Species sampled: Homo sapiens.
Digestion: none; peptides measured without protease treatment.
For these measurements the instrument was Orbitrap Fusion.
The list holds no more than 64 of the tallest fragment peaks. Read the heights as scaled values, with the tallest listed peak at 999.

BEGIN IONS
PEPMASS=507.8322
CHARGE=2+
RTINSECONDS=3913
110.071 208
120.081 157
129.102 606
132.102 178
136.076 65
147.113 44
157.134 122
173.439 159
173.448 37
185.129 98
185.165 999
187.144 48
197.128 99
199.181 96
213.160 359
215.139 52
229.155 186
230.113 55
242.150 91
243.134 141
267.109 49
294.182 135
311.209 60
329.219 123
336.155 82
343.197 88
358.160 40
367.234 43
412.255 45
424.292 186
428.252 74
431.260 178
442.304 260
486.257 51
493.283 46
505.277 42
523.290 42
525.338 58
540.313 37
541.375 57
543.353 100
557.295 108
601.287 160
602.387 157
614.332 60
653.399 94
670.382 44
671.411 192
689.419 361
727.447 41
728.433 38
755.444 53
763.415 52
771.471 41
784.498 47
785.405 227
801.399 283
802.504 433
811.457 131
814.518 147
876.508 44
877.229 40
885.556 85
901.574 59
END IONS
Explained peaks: 132.102 y1, 602.387 y5, 689.419 y6, 802.504 y7, 901.574 y8, 213.160 b2, 541.375 b5, 242.150 y2-H2O, 243.134 y2-NH3, 343.197 y3-H2O, 671.411 y6-H2O, 784.498 y7-H2O, 185.165 a2, 311.209 ISK-H2O internal, 329.219 ISK internal, 442.304 ISKL internal
Leading candidate: IVISKLTQI, probability 0.99
Calculated monoisotopic mass: 1013.6485 Da | Precursor mass error: +1.3 ppm | Explained intensity: 42% | Cleavages seen: 6 of 8 | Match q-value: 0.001 | Residues the ladder does not order: L6-Q8